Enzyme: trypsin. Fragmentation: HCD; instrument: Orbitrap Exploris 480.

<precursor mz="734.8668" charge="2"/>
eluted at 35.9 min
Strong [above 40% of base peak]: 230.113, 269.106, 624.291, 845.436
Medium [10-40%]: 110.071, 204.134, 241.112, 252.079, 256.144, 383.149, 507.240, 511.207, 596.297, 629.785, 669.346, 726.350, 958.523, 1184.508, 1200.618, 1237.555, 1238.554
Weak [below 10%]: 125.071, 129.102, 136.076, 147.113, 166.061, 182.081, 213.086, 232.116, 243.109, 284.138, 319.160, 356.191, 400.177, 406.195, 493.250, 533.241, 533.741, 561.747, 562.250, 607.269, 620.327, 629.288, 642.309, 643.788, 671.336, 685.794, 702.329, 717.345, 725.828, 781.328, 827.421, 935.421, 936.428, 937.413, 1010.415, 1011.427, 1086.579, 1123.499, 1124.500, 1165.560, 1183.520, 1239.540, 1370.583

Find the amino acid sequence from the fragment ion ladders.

From precursor m/z 734.8668 and charge 2+, the neutral mass comes to 1467.719 Da.

y-ion ladder, read starting at the C-terminus, from H2O plus a proton (19.018):
y1 147.113: +128.095 = K
y2 204.134: +57.021 = G
y3 319.160: +115.026 = D
y4 406.195: +87.035 = S
y5 507.240: +101.045 = T
y6 620.327: +113.087 = L/I
y8 845.436: +225.109 = a gap (could be P + Q, in either order)
y9 958.523: +113.087 = L/I
y10 1086.579: +128.056 = Q
y11 1200.618: +114.039 = N
From the last y ion to the whole peptide (MH+): 268.11 = a gap (could be H + M, in either order)

b series from the N-terminal end, starting value H+ (1.007):
b2 269.106: +268.099 = a gap (could be H + M, in either order)
b3 383.149: +114.043 = N
b4 511.207: +128.058 = Q
b5 624.291: +113.084 = L/I

Partial sequence: (268.099 Da)NQL(225.109 Da)LTSDGK. L is written for L/I.

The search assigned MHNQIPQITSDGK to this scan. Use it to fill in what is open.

The gap of 268.099 is MH, calculated 268.099.
The gap of 225.109 is PQ, calculated 225.111.
Calculated mass 1467.714 Da; observed 1467.719 Da.

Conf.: 99%
Peak identities:
- 110.071: Imm-H
- 129.102: y1-H2O
- 147.113: y1
- 204.134: y2
- 241.112: a2
- 243.109: NQ internal
- 269.106: b2
- 319.160: y3
- 356.191: NQI internal
- 383.149: b3
- 406.195: y4
- 493.250: HNQI internal
- 507.240: y5
- 511.207: b4
- 596.297: a5
- 607.269: b5-NH3
- 620.327: y6
- 624.291: b5
- 642.309: PQITSD internal
- 669.346: y12^2
- 726.350: prec-NH3^2
- 827.421: y8-H2O
- 845.436: y8
- 958.523: y9
- 1086.579: y10
- 1200.618: y11